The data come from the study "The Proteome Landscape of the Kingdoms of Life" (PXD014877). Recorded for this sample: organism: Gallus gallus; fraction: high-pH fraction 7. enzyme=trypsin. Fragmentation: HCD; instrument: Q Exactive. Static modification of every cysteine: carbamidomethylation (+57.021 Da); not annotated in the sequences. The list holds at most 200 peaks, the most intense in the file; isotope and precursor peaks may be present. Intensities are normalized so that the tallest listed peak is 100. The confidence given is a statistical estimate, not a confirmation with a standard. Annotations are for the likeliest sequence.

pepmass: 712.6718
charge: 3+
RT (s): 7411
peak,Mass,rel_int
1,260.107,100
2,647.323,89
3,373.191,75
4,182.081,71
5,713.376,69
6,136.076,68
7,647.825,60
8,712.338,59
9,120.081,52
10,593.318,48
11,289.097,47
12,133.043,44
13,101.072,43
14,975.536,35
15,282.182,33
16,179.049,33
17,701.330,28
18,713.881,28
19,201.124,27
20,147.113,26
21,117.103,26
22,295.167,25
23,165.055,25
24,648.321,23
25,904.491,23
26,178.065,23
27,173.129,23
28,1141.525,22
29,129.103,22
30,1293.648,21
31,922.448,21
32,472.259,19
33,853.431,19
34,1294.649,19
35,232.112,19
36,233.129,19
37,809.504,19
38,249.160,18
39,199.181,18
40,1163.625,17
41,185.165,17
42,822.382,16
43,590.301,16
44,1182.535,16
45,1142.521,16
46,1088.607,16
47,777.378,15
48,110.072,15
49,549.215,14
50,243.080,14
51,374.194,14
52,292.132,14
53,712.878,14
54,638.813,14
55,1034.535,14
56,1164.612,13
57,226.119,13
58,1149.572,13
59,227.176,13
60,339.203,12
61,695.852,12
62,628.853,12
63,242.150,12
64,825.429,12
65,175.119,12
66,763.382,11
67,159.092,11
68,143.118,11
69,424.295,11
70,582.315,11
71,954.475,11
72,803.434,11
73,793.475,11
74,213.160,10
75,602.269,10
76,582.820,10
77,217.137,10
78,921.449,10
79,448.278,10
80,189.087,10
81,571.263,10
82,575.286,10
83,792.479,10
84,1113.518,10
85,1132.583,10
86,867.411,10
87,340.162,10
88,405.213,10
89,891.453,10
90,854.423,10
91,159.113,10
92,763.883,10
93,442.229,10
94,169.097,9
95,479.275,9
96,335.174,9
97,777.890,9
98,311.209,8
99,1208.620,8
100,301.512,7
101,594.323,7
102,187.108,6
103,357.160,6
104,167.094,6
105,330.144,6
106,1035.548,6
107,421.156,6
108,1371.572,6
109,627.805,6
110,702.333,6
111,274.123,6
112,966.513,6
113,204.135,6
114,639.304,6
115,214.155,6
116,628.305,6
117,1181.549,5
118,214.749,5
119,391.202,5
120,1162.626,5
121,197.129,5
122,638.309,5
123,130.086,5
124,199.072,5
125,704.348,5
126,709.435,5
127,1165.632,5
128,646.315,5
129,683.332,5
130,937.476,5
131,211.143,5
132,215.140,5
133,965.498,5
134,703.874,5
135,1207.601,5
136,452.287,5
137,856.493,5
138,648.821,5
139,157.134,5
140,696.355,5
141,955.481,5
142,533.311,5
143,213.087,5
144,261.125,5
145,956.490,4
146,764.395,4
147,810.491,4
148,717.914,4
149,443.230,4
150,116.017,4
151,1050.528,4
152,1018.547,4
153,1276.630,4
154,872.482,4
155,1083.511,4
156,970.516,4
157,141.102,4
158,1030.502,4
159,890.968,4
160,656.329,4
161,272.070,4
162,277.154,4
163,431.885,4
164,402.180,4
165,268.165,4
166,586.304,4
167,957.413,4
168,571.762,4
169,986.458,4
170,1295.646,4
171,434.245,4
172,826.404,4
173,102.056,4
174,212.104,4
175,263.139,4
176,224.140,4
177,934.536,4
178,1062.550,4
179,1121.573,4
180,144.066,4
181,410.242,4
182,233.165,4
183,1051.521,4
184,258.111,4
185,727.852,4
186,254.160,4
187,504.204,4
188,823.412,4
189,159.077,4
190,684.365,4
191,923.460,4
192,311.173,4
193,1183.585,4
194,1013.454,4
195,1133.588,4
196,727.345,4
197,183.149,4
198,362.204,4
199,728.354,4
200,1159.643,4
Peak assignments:
260.107,b(2)
647.323,b(11)^2+
373.191,b(3)
182.081,y(1)
136.076,immonium Y
647.825,b(11)^2+ iso1
593.318,int(PRPQN)
133.043,immonium C(cam)
101.072,immonium Q
701.330,b(6)
295.167,y(2)
648.321,b(11)^2+ iso2
1293.648,b(11)
472.259,b(4)
1294.649,b(11) iso1
232.112,a(2)
590.301,b(10)^2+
1182.535,y(9)
777.378,b(13)^2+
549.215,int(PYCQ)
374.194,b(3) iso1
638.813,b(11)-NH3^2+
695.852,b(12)^2+
954.475,b(8)
340.162,int(PQN)
405.213,y(3)-H2O
442.229,int(LVND)
479.275,int(PRPQ)
594.323,int(PRPQN) iso1
421.156,int(PYC)
702.333,b(6) iso1
648.821,b(11)^2+ iso3
696.355,b(12)^2+ iso1
955.481,b(8) iso1
956.490,b(8) iso2
443.230,int(LVND) iso1
277.154,y(2)-H2O
402.180,int(CQL)
586.304,b(5)
957.413,y(7)
1295.646,b(11) iso2
Matches:
* VCLVNDPRPQNPYCQLY (confidence 99%)
PTMs: only the fixed ones | Calculated mass: 2134.9928 Da | Precursor mass error: +0.3 ppm | Intensity explained: 37% | Backbone bonds with an ion: 12 of 16 | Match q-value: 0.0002 | From protein: Bleomycin hydrolase (BLMH, P87362) | Location: 268-284 | Organism: Gallus gallus | Measured neutral mass: 2134.994 Da | Residues whose order the peaks leave open: V1-C2, P7-R8, P9-Q10, C14-Q15